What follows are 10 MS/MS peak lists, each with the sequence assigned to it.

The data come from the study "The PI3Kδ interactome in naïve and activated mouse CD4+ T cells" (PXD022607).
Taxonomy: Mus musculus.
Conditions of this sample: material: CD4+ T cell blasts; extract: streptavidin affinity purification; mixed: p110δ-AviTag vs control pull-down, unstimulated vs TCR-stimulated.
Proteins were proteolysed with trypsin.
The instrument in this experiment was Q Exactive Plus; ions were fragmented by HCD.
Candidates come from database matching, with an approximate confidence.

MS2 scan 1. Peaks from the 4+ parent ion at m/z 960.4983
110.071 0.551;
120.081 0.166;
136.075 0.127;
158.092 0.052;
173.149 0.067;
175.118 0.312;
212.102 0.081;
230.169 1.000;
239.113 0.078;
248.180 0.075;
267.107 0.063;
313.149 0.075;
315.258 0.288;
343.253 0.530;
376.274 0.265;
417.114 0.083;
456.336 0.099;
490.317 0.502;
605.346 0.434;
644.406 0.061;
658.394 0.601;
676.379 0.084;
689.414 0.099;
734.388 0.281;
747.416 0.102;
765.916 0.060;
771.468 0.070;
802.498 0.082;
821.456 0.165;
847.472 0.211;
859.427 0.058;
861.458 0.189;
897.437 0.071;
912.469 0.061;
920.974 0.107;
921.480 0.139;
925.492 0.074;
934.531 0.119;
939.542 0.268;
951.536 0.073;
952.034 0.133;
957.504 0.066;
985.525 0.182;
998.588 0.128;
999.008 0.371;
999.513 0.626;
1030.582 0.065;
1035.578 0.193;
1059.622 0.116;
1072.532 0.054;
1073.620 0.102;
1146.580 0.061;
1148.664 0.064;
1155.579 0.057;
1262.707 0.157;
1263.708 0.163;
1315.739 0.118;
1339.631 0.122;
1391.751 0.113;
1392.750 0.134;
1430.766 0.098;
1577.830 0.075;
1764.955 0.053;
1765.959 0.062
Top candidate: (+229.16)-ILSDPSDDTK(+229.16)GFFDPNTHENLTYLQLLER selected as M+2
Certainty: 0.95
Alternatives: none
PTMs: a TMT 6/10/11-plex tag on the N-terminus and a TMT 6/10/11-plex tag on K10
Bond coverage: 14 of 28
Observed mass: 3837.964 Da (M+2 peak)
What each peak is: 175.118 is y1, 771.468 is y6, 934.531 is y7, 1035.578 is y8, 1148.664 is y9, 1262.707 is y10, 1391.751 is y11, 920.974 is y15++, 343.253 is b1, 456.336 is b2, 658.394 is b4, 957.504 is b7, 1072.532 is b8, 765.916 is b10++, 999.008 is b14++, 158.092 is y1-NH3, 912.469 is y15-NH3++, 1146.580 is b17-NH3++, 315.258 is a1, 313.149 is int(PNT), 110.071 is imm. H, 120.081 is imm. F, 136.075 is imm. Y, 230.169 is tag ion, 921.480 is y15++ 13C, 999.513 is b14++ 13C, 1263.708 is y10 13C, 1392.750 is y11 13C

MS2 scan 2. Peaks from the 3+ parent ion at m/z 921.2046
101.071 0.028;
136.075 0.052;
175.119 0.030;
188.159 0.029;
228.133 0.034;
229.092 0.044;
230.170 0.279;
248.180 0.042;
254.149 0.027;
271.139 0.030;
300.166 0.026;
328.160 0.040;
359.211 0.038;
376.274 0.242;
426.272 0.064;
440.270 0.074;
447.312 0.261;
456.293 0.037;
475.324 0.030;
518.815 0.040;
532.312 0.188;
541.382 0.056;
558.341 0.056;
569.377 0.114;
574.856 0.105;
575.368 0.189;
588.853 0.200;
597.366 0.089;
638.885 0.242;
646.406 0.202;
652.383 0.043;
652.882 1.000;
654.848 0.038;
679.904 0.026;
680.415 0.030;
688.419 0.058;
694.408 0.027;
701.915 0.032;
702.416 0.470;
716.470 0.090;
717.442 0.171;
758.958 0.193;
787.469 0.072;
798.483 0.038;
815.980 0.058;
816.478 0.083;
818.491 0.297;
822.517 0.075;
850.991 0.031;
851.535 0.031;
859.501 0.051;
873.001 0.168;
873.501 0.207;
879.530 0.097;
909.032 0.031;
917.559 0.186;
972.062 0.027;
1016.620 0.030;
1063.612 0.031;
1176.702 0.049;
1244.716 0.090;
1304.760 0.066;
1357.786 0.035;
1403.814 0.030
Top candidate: (+229.16)-EK(+229.16)YPSLQVIGGNVVTAAQAK(+229.16) selected as M+1
Certainty: 0.98
Alternatives: none
PTMs: a TMT 6/10/11-plex tag on the N-terminus, a TMT 6/10/11-plex tag on K2 and a TMT 6/10/11-plex tag on K20
Bond coverage: 18 of 19
Observed mass: 2760.592 Da (M+1 peak)
What each peak is: 376.274 is y1, 447.312 is y2, 575.368 is y3, 646.406 is y4, 717.442 is y5, 818.491 is y6, 917.559 is y7, 1016.620 is y8, 1244.716 is y11, 1357.786 is y12, 359.211 is b1, 716.470 is b2, 879.530 is b3, 440.270 is b3++, 1063.612 is b5, 532.312 is b5++, 1176.702 is b6, 588.853 is b6++, 1304.760 is b7, 652.882 is b7++, 1403.814 is b8, 702.416 is b8++, 758.958 is b9++, 787.469 is b10++, 815.980 is b11++, 873.001 is b12++, 972.062 is b14++, 558.341 is y3-NH3, 851.535 is a3, 228.133 is int(QV), 229.092 is int(GGN), 271.139 is int(GNV), 328.160 is int(GGNV), 101.071 is imm. Q, 136.075 is imm. Y, 230.170 is tag ion, 816.478 is b11++ 13C, 873.501 is b12++ 13C

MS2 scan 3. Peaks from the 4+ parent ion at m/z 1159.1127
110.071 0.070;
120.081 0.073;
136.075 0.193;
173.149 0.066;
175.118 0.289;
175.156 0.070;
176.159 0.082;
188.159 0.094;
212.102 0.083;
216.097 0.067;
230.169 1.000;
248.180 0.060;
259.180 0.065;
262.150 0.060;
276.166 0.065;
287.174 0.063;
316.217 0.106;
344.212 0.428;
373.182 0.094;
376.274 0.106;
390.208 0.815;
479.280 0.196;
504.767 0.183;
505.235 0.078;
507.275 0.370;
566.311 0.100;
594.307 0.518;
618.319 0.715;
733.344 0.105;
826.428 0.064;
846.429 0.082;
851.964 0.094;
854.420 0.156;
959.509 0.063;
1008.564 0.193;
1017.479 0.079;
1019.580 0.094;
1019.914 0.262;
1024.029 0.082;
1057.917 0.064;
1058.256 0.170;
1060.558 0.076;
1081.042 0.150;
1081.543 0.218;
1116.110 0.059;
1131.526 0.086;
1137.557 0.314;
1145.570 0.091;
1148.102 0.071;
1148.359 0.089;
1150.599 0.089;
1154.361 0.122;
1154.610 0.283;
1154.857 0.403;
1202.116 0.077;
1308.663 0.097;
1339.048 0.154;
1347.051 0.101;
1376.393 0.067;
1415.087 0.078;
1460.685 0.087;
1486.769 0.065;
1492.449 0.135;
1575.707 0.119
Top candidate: (+229.16)-NYSPYYNTIDDLK(+229.16)DQIVDLTVGNNK(+229.16)TLLDIDNTR selected as M+2
Certainty: 0.95
Alternatives: none
PTMs: a TMT 6/10/11-plex tag on the N-terminus, a TMT 6/10/11-plex tag on K13 and a TMT 6/10/11-plex tag on K25
Bond coverage: 20 of 33
Observed mass: 4632.422 Da (M+2 peak)
What each peak is: 175.118 is y1, 276.166 is y2, 390.208 is y3, 505.235 is y4, 618.319 is y5, 733.344 is y6, 846.429 is y7, 959.509 is y8, 1060.558 is y9, 851.964 is y13++, 1008.564 is y16++, 1019.580 is y23+++, 1057.917 is y24+++, 344.212 is b1, 507.275 is b2, 594.307 is b3, 854.420 is b5, 1017.479 is b6, 1131.526 is b7, 1460.685 is b10, 1575.707 is b11, 1081.042 is b14++, 1308.663 is b18++, 1376.393 is b30+++, 373.182 is y3-NH3, 316.217 is a1, 479.280 is a2, 566.311 is a3, 826.428 is a5, 1154.361 is prec-NH3++++, 216.097 is int(NT), 136.075 is imm. Y, 230.169 is tag ion, 1019.914 is y23+++ 13C, 1058.256 is y24+++ 13C, 1081.543 is b14++ 13C, 1154.610 is prec-NH3++++ 13C, 1154.857 is prec-NH3++++ 13C2

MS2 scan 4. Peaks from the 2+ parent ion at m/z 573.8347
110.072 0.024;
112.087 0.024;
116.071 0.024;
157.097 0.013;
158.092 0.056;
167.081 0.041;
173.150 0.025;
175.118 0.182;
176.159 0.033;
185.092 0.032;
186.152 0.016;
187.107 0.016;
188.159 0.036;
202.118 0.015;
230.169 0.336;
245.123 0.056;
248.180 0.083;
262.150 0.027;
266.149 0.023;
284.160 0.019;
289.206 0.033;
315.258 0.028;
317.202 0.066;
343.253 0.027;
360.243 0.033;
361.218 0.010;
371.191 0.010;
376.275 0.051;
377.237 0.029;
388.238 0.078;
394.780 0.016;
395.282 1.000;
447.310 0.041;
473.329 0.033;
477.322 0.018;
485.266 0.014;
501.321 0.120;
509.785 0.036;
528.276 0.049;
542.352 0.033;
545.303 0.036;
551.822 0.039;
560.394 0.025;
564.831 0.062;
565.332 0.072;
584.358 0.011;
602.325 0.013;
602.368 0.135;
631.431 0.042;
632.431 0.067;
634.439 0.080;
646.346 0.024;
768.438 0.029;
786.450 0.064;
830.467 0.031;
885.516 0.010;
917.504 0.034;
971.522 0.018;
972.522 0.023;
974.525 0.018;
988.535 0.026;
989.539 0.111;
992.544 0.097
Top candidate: (+229.16)-SAITPSVSR
Certainty: 0.99
Alternatives: none
PTMs: a TMT 6/10/11-plex tag on the N-terminus
Bond coverage: 7 of 8
Observed mass: 1145.655 Da
What each peak is: 175.118 is y1, 262.150 is y2, 361.218 is y3, 545.303 is y5, 646.346 is y6, 830.467 is y8, 317.202 is b1, 388.238 is b2, 501.321 is b3, 602.368 is b4, 786.450 is b6, 885.516 is b7, 158.092 is y1-NH3, 245.123 is y2-NH3, 528.276 is y5-NH3, 584.358 is b4-H2O, 768.438 is b6-H2O, 289.206 is a1, 360.243 is a2, 473.329 is a3, 564.831 is prec-H2O++, 266.149 is int(PSV-H2O), 284.160 is int(PSV), 371.191 is int(PSVS), 112.087 is imm. R-NH3, 230.169 is tag ion, 565.332 is prec-H2O++ 13C

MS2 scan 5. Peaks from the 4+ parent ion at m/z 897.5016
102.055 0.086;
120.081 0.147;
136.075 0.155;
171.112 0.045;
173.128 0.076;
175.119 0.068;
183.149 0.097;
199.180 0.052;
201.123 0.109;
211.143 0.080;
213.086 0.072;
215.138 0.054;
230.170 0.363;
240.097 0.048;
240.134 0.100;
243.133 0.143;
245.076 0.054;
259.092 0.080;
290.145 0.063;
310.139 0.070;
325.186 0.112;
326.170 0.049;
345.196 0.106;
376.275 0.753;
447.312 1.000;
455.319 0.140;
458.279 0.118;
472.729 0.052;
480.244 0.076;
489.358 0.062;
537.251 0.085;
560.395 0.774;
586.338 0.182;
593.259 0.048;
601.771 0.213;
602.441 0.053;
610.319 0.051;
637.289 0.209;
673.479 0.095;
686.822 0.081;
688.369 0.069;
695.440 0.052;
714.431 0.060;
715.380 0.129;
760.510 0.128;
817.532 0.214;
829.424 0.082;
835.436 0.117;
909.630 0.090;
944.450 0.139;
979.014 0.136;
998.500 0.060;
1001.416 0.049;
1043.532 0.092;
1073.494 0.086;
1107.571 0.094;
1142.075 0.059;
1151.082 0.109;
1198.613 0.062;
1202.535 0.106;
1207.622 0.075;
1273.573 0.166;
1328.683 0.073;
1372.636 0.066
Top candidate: (+229.16)-DIQENDEEAVQVK(+229.16)EQSILELGSLLAK(+229.16) selected as M+1
Certainty: 0.99
Alternatives: none
PTMs: a TMT 6/10/11-plex tag on the N-terminus, a TMT 6/10/11-plex tag on K13 and a TMT 6/10/11-plex tag on K26
Bond coverage: 22 of 25
Observed mass: 3585.977 Da (M+1 peak)
What each peak is: 376.275 is y1, 447.312 is y2, 560.395 is y3, 673.479 is y4, 760.510 is y5, 817.532 is y6, 345.196 is b1, 458.279 is b2, 586.338 is b3, 715.380 is b4, 829.424 is b5, 944.450 is b6, 1073.494 is b7, 1202.535 is b8, 1273.573 is b9, 1372.636 is b10, 979.014 is b13++, 1043.532 is b14++, 1107.571 is b15++, 1151.082 is b16++, 1207.622 is b17++, 1328.683 is b19++, 1142.075 is b16-H2O++, 1198.613 is b17-H2O++, 171.112 is int(AV), 173.128 is int(SI-CO), 201.123 is int(SI), 215.138 is int(LE-CO), 243.133 is int(LE), 245.076 is int(DE), 259.092 is int(EE), 714.431 is int(QVK(+229.16)E), 102.055 is imm. E, 230.170 is tag ion

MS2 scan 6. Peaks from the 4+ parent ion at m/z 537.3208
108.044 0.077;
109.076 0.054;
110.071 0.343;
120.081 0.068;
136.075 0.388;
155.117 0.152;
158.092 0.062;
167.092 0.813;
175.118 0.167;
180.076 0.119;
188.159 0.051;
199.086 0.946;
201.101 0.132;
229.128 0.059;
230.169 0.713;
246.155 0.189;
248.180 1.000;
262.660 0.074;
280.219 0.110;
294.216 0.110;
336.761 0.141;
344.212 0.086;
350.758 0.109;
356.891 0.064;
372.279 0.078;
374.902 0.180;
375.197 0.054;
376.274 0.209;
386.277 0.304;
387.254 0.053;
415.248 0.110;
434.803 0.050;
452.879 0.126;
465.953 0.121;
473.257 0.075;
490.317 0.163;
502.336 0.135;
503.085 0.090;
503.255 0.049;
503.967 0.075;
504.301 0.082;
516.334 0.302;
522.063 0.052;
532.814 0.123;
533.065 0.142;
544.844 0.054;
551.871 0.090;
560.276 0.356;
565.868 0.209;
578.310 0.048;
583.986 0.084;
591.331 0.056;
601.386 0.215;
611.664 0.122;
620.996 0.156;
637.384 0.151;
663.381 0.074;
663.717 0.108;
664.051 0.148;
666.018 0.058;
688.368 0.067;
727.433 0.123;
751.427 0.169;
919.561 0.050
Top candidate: (+229.16)-K(+229.16)IAPYVAH(+57.02)NFNK(+229.16)
Certainty: 0.90
Alternatives: none
PTMs: a TMT 6/10/11-plex tag on the N-terminus, a TMT 6/10/11-plex tag on K1, carbamidomethylation on H8 and a TMT 6/10/11-plex tag on K12
Bond coverage: 11 of 11
Observed mass: 2145.254 Da
What each peak is: 376.274 is y1, 490.317 is y2, 637.384 is y3, 751.427 is y4, 473.257 is y5++, 688.368 is y9++, 294.216 is b1++, 350.758 is b2++, 386.277 is b3++, 434.803 is b4++, 516.334 is b5++, 565.868 is b6++, 601.386 is b7++, 465.953 is b8+++, 503.967 is b9+++, 532.814 is prec-H2O++++, 533.065 is prec-NH3++++, 110.071 is imm. H, 120.081 is imm. F, 136.075 is imm. Y, 230.169 is tag ion, 504.301 is b9+++ 13C

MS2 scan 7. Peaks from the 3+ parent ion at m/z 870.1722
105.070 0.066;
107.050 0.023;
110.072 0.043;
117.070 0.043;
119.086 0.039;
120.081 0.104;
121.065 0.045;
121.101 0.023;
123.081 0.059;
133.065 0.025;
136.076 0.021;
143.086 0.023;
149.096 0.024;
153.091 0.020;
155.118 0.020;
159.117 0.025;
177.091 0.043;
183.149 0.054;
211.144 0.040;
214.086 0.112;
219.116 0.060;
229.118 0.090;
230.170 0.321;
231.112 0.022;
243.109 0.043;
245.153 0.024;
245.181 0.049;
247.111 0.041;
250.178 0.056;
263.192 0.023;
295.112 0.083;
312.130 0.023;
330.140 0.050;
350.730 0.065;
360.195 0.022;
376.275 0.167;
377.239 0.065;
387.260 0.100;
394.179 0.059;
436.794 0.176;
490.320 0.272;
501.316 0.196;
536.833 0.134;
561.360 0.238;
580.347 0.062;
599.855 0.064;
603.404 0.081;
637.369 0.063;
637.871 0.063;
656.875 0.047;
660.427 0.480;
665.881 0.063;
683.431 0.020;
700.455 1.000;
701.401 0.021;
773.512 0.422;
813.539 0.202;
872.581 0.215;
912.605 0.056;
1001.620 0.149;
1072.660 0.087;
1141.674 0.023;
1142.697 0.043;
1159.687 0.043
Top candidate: (+229.16)-FLAVIVEASGGGAFM(+15.99)VLPLNK(+229.16) selected as M+1
Certainty: 0.99
Alternatives: none
PTMs: a TMT 6/10/11-plex tag on the N-terminus, oxidation on M15 and a TMT 6/10/11-plex tag on K21
Bond coverage: 14 of 20
Observed mass: 2607.495 Da (M+1 peak)
What each peak is: 376.275 is y1, 603.404 is y3, 700.455 is y4, 350.730 is y4++, 813.539 is y5, 912.605 is y6, 377.239 is b1, 490.320 is b2, 561.360 is b3, 660.427 is b4, 773.512 is b5, 872.581 is b6, 1001.620 is b7, 1072.660 is b8, 1159.687 is b9, 683.431 is y4-NH3, 1141.674 is b9-H2O, 183.149 is int(LP-CO), 211.144 is int(LP), 219.116 is int(M(+15.99)V-CO), 229.118 is int(VE), 243.109 is int(GGGA), 247.111 is int(M(+15.99)V), 295.112 is int(FM(+15.99)), 360.195 is int(M(+15.99)VL), 394.179 is int(FM(+15.99)V), 120.081 is imm. F, 230.170 is tag ion

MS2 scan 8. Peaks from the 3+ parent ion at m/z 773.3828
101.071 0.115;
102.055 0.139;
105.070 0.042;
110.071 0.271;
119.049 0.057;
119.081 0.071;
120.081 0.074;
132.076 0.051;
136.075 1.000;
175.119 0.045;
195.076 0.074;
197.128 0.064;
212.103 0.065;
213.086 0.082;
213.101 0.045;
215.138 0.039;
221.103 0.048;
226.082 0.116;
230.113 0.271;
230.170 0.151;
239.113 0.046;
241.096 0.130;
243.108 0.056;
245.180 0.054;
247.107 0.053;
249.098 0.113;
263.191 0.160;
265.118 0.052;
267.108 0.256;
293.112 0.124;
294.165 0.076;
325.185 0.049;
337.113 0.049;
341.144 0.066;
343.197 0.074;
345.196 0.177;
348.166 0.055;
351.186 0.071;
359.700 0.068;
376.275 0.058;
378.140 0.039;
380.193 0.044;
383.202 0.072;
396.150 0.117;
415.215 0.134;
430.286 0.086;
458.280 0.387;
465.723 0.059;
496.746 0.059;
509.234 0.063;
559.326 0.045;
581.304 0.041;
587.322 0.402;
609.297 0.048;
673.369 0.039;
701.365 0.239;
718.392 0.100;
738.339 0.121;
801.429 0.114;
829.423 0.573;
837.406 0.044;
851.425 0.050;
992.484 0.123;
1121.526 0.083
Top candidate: (+229.16)-DIENQYETQITQIEHEV
Certainty: 0.85
Alternatives: none
PTMs: a TMT 6/10/11-plex tag on the N-terminus
Bond coverage: 7 of 16
Observed mass: 2317.127 Da
What each peak is: 345.196 is b1, 458.280 is b2, 587.322 is b3, 701.365 is b4, 829.423 is b5, 992.484 is b6, 1121.526 is b7, 837.406 is y7-H2O, 430.286 is a2, 559.326 is a3, 673.369 is a4, 801.429 is a5, 197.128 is int(IT-H2O), 212.103 is int(TQ-H2O), 215.138 is int(IT), 230.113 is int(TQ), 239.113 is int(EH-CO), 243.108 is int(NQ), 249.098 is int(EH-H2O), 265.118 is int(YE-CO), 267.108 is int(EH), 293.112 is int(YE), 325.185 is int(TQI-H2O), 343.197 is int(TQI), 378.140 is int(EHE-H2O), 380.193 is int(IEH), 396.150 is int(EHE), 509.234 is int(IEHE), 101.071 is imm. Q, 102.055 is imm. E, 110.071 is imm. H, 136.075 is imm. Y, 230.170 is tag ion

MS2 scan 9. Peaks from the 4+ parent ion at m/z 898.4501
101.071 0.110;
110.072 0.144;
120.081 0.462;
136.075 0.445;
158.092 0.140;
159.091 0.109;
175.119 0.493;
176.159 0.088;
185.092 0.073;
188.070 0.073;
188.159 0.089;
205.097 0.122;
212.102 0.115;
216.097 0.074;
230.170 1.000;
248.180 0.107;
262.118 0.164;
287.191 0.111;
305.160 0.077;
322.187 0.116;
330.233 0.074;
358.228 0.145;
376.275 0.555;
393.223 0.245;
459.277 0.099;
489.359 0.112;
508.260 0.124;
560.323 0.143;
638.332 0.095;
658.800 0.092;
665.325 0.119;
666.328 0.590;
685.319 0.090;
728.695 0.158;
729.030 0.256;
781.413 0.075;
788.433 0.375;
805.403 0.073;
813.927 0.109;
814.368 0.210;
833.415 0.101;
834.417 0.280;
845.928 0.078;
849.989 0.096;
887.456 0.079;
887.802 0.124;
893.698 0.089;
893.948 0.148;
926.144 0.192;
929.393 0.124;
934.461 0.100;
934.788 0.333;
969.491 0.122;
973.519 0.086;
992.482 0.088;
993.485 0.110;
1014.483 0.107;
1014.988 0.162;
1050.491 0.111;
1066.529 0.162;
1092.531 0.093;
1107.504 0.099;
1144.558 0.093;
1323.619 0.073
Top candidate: (+229.16)-GATTIDGAGFGIDRPAELSK(+229.16)EDDEYEAFR selected as M+2
Certainty: 0.99
Alternatives: none
PTMs: a TMT 6/10/11-plex tag on the N-terminus and a TMT 6/10/11-plex tag on K20
Bond coverage: 14 of 28
Observed mass: 3589.771 Da (M+2 peak)
What each peak is: 175.119 is y1, 322.187 is y2, 393.223 is y3, 685.319 is y5, 814.368 is y6, 929.393 is y7, 1014.483 is y15++, 1092.531 is y16++, 728.695 is y16+++, 934.461 is y23+++, 287.191 is b1, 358.228 is b2, 459.277 is b3, 560.323 is b4, 788.433 is b6, 973.519 is b9, 781.413 is b14++, 887.456 is b22+++, 158.092 is y1-NH3, 305.160 is y2-NH3, 330.233 is a2, 893.698 is prec-NH3++++, 262.118 is int(GFG), 120.081 is imm. F, 136.075 is imm. Y, 230.170 is tag ion, 729.030 is y16+++ 13C, 893.948 is prec-NH3++++ 13C, 934.788 is y23+++ 13C, 1014.988 is y15++ 13C

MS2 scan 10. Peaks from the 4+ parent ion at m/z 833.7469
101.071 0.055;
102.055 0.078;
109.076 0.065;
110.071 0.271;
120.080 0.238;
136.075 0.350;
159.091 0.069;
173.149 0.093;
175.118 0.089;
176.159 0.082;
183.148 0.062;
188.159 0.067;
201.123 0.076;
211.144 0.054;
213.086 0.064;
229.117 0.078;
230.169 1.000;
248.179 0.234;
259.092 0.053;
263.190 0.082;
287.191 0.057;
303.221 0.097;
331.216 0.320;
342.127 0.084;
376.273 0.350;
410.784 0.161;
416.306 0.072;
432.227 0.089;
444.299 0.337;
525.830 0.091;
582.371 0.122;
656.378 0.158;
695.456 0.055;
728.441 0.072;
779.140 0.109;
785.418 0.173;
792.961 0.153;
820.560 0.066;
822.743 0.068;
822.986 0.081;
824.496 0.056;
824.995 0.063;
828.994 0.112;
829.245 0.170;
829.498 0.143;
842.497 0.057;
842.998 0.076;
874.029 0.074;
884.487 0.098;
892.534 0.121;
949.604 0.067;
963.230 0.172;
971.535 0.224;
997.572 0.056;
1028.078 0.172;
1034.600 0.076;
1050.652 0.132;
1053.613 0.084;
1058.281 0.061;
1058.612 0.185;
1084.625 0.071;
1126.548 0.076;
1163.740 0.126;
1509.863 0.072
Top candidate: (+229.16)-TLPDEVLTK(+229.16)EVEELILTESK(+229.16)K(+229.16) selected as M+1
Certainty: 0.99
Alternatives: none
PTMs: a TMT 6/10/11-plex tag on the N-terminus, a TMT 6/10/11-plex tag on K9, a TMT 6/10/11-plex tag on K20 and a TMT 6/10/11-plex tag on K21
Bond coverage: 16 of 20
Observed mass: 3330.958 Da (M+1 peak)
What each peak is: 376.273 is y1, 820.560 is y3, 410.784 is y3++, 949.604 is y4, 1050.652 is y5, 525.830 is y5++, 1163.740 is y6, 582.371 is y6++, 695.456 is y8++, 824.496 is y10++, 874.029 is y11++, 892.534 is y17+++, 963.230 is y19+++, 331.216 is b1, 444.299 is b2, 656.378 is b4, 785.418 is b5, 884.487 is b6, 997.572 is b7, 728.441 is b9++, 792.961 is b10++, 842.497 is b11++, 971.535 is b13++, 1028.078 is b14++, 1084.625 is b15++, 303.221 is a1, 416.306 is a2, 828.994 is prec-H2O++++, 829.245 is prec-NH3++++, 183.148 is int(LP-CO), 201.123 is int(EV-CO), 211.144 is int(LP), 213.086 is int(PD), 229.117 is int(EV), 259.092 is int(EE), 342.127 is int(PDE), 102.055 is imm. E, 230.169 is tag ion, 824.995 is y10++ 13C, 829.498 is prec-NH3++++ 13C, 842.998 is b11++ 13C